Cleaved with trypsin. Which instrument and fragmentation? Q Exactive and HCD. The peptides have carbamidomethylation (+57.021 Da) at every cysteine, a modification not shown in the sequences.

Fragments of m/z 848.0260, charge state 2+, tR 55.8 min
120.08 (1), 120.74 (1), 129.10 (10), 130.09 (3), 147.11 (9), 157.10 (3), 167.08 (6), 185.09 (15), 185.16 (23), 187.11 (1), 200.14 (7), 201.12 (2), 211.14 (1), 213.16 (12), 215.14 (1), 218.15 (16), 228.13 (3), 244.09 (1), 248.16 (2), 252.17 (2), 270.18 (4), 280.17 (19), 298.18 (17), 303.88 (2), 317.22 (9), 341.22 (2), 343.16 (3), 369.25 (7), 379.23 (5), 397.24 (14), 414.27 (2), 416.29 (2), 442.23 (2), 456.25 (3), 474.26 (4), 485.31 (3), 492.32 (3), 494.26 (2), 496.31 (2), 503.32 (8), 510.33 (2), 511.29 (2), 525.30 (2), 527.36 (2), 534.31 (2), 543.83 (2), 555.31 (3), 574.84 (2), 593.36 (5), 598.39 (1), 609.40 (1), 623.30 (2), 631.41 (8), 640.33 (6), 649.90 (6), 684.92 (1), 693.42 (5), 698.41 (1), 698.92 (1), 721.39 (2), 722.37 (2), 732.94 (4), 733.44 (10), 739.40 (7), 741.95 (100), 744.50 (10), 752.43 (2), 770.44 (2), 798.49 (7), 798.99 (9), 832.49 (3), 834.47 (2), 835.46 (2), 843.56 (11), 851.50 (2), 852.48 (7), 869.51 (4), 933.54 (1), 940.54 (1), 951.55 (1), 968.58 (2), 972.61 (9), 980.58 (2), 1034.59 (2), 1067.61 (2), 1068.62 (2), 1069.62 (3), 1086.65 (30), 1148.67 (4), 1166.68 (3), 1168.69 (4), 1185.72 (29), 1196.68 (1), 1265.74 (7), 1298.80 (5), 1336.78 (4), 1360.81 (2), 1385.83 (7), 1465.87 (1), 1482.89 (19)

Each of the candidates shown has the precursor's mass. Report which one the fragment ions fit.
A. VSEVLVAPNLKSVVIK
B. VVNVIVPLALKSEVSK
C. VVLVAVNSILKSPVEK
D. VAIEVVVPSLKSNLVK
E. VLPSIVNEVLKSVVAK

Answer E: VLPSIVNEVLKSVVAK. Per candidate, the matched b and y ions number 5 for A, 2 for B, 2 for C, 3 for D and 26 for E.

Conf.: near certain, 99%
Fragment annotation:
* 129.10 = y1-H2O
* 130.09 = y1-NH3
* 147.11 = y1
* 157.10 = internal-PS-CO
* 167.08 = internal-PS-H2O
* 185.09 = internal-PS
* 185.16 = a2
* 187.11 = internal-SV
* 200.14 = y2-H2O
* 201.12 = y2-NH3
* 211.14 = internal-LP
* 213.16 = b2
* 218.15 = y2
* 244.09 = internal-NE
* 270.18 = internal-VVA
* 280.17 = internal-LPS-H2O
* 298.18 = internal-LPS
* 317.22 = y3
* 343.16 = internal-VNE
* 369.25 = a4
* 379.23 = b4-H2O
* 397.24 = b4
* 414.27 = internal-KSVV
* 416.29 = y4
* 442.23 = internal-VNEV
* 456.25 = internal-IVNE
* 485.31 = y5-H2O
* 492.32 = b5-H2O
* 503.32 = y5
* 510.33 = b5
* 511.29 = internal-PSIVN
* 543.83 = y10 2+
* 593.36 = y11 2+
* 609.40 = b6
* 631.41 = y6
* 640.33 = internal-PSIVNE
* 649.90 = y12 2+
* 693.42 = y13 2+
* 732.94 = y14-H2O 2+
* 733.44 = y14-NH3 2+
* 741.95 = y14 2+
* 744.50 = y7
* 798.49 = y15 2+
* 798.99 = y15 2+ M+1
* 834.47 = b8-H2O
* 835.46 = b8-NH3
* 843.56 = y8
* 852.48 = b8
* 933.54 = b9-H2O
* 951.55 = b9
* 972.61 = y9
* 1069.62 = y10-NH3
* 1086.65 = y10
* 1168.69 = y11-NH3
* 1185.72 = y11
* 1298.80 = y12
* 1360.81 = b13-H2O
* 1385.83 = y13
* 1465.87 = y14-NH3
* 1482.89 = y14